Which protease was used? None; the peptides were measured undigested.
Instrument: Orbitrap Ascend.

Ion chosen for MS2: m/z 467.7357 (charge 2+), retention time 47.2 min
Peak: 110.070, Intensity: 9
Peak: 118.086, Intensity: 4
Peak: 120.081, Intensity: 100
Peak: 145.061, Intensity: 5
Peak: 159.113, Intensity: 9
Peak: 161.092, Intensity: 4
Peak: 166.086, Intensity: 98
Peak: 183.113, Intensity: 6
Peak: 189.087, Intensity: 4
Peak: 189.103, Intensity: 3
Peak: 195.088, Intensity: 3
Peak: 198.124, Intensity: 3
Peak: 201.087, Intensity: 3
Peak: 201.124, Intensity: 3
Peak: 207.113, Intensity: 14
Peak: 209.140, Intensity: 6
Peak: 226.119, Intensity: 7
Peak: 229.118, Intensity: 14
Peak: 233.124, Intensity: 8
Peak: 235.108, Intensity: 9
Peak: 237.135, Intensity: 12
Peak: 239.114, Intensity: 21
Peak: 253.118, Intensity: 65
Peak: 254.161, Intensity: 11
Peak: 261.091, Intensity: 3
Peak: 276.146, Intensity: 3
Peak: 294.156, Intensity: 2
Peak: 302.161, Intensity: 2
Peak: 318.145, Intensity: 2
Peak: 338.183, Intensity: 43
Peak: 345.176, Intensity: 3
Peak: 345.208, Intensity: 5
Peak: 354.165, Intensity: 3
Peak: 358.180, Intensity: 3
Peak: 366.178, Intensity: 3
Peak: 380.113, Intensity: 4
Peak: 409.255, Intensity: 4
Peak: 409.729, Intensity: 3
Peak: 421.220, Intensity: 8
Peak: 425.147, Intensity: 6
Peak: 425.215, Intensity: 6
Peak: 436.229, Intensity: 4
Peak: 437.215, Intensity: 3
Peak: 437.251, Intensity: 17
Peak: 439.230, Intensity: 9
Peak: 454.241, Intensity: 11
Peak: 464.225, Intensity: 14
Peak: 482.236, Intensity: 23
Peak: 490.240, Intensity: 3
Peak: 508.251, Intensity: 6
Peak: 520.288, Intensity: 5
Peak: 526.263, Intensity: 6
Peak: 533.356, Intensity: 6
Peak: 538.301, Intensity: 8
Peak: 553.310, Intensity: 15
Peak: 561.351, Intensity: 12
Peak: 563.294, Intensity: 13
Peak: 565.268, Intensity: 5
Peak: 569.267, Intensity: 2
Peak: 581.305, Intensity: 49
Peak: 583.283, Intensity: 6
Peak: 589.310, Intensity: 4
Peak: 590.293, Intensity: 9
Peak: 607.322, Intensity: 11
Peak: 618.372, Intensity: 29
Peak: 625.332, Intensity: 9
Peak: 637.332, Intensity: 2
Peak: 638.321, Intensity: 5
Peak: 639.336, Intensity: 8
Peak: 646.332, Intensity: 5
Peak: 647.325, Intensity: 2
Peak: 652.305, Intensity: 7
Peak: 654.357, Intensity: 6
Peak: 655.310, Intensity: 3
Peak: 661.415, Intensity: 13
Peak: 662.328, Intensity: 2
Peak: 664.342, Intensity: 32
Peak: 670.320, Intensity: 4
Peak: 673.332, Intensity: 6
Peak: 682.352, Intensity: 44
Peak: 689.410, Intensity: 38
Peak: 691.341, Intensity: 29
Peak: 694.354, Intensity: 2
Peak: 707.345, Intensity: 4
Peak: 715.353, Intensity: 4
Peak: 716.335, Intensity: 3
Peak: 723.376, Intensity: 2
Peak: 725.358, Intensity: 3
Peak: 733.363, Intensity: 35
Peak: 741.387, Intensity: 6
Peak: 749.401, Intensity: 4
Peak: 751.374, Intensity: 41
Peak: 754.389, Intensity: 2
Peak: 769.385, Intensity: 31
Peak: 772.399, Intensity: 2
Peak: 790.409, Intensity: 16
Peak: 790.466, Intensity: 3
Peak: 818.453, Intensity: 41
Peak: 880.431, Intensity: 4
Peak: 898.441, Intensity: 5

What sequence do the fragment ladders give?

The precursor m/z of 467.7357 at charge 2+ translates to a neutral mass of 933.457 Da.

y series, read from the C-terminus, starting from water plus a proton (19.018):
y1 166.086: +147.068 = F
y2 253.118: +87.032 = S
y3 354.165: +101.047 = T
y5 590.293: +236.128 = perhaps H + V (order unknown)
y6 691.341: +101.048 = T
y7 790.409: +99.068 = V
Beyond the last y ion, up to the whole peptide (MH+): 144.06 = perhaps G + S (order unknown)

In the b series, reading runs from the N-terminus and begins at a proton (1.007):
b2 145.061: +144.054 = perhaps G + S (order unknown)
b4 345.176: +200.115 = perhaps L/I + S, or T + V (order unknown)
b5 482.236: +137.060 = H
b6 581.305: +99.069 = V
b7 682.352: +101.047 = T
b8 769.385: +87.033 = S
From the last b ion to the whole peptide (MH+ - H2O): 147.07 = F

These steps get as far as (144.054 Da)VTHVTSF, leaving the gaps open.

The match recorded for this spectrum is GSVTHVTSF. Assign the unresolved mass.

Gap 144.054 -> GS (144.053)
Calculated mass 933.456 Da; observed 933.457 Da.

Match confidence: 99%
Interpreted peaks: 120.081 (immonium F) | 166.086 (y(1)) | 253.118 (y(2)) | 581.305 (b(6)) | 682.352 (b(7)) | 338.183 (int. VTH) | 751.374 (b(8)-H2O) | 664.342 (b(7)-H2O) | 769.385 (b(8)) | 691.341 (y(6)) | 482.236 (b(5)) | 239.114 (int. TH) | 437.251 (int. VTHV) | 790.409 (y(7)) | 553.310 (a(6)) | 464.225 (b(5)-H2O) | 563.294 (b(6)-H2O) | 237.135 (int. HV) | 454.241 (a(5)) | 235.108 (y(2)-H2O) | 110.070 (immonium H) | 439.230 (int. THVT) | 590.293 (y(5)) | 226.119 (b(3)-H2O) | 673.332 (y(6)-H2O) | 654.357 (a(7)) | 425.215 (int. SVTH) | 741.387 (a(8)) | 183.113 (int. VT-H2O) | 209.140 (int. HV-CO) | 145.061 (b(2)) | 161.092 (int. TS-CO) | 189.087 (int. TS) | 345.176 (b(4)) | 201.124 (int. VT) | 354.165 (y(3)) | 772.399 (y(7)-H2O)